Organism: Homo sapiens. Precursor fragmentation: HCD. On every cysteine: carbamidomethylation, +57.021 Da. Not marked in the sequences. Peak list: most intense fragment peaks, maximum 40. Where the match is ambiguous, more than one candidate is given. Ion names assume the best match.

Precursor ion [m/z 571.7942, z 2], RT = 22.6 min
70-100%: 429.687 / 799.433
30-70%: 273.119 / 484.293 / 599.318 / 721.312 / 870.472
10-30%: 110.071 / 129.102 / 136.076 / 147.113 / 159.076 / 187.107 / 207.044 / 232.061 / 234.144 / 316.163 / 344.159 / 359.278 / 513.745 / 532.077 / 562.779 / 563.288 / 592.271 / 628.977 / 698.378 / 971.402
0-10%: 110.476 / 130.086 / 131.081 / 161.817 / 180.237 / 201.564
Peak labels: 147.11 (y1 +K) | 234.14 (y2 +S) | 484.29 (y4 +HL) | 599.32 (y5 +D) | 698.38 (y6 +V) | 799.43 (y7 +T) | 870.47 (y8 +A) | 159.08 (b2 +TG) | 273.12 (b3 +N) | 344.16 (b4 +A) | 129.10 (y1-H2O) | 130.09 (y1-NH3) | 131.08 (a2) | 316.16 (a4) | 562.78 (p-H2O++) | 563.29 (p-NH3++) | 110.07 (imm. H)
First choice: TGNATVDHLSK
Estimated confidence: very strong
Modified residues: none
Chemical formula: C47H79N15O18
Mass error: +1.0 ppm
Matched intensity: 62%
Bonds covered: 8 of 10
Order not shown by the fragments: T1-G2, H8-L9